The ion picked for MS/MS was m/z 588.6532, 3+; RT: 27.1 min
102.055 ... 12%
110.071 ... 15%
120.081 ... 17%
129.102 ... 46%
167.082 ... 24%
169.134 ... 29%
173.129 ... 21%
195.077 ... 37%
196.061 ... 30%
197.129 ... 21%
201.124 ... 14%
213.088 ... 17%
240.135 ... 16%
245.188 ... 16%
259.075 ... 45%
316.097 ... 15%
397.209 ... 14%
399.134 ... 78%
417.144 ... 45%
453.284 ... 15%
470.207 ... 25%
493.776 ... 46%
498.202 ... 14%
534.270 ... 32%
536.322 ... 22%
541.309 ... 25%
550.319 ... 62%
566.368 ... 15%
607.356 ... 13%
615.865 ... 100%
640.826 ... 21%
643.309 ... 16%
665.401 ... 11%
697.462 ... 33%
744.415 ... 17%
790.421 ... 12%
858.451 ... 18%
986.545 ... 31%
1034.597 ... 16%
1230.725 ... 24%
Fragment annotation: 245.188 -> y2 +LI, 697.462 -> y6, 1034.597 -> y9 +AEH, 1230.725 -> y11 +PV, 615.865 -> y11^2, 665.401 -> y12^2 +V, 607.356 -> y11-NH3^2, 213.088 -> b2-CH4SO, 259.075 -> b2-H2O, 316.097 -> b3-H2O, 417.144 -> b4-H2O, 102.055 -> a1, 397.209 -> internal-PVAE, 453.284 -> internal-PLNK, 534.270 -> internal-PVAEH, 566.368 -> internal-PLNKL, 110.071 -> immonium H
Possible identities:
  EM(+15.99)GTVPVAEHPLNKLI, probability 90%
Modified residues: oxidation on M2
Molecular formula: C78H130N20O24S
Intensity explained: 41%
Bonds covered: 5 of 15
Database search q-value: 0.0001
Source protein: Tetrahydromethanopterin S-methyltransferase subunit H (mtrH, Q6LWY7)
Residues: 304-319
Protein's organism: Methanococcus maripaludis
Observed mass: 1762.938 Da
Order not shown by the fragments: E1-T4, P6-V7, A8-H10, P11-K14

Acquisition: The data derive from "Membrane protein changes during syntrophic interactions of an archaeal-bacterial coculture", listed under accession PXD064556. The study's record names Nitratidesulfovibrio vulgaris str. Hildenborough and Methanococcus maripaludis S2. Stationary-phase cells pelleted, washed, sonicated in Tris; 100 µg protein reduced, alkylated and trypsin-digested by protein aggregation capture; peptides analysed by EASY nanoLC1000 with Orbitrap Exploris 480 MS/MS, label-free. Recorded for this sample: treatment: monoculture; material: whole cells; medium: CCMA medium, anaerobic, 37 °C; time: stationary phase. Digestion protease: trypsin. Tandem mass spectra were obtained on Orbitrap Exploris 480 by means of HCD fragmentation.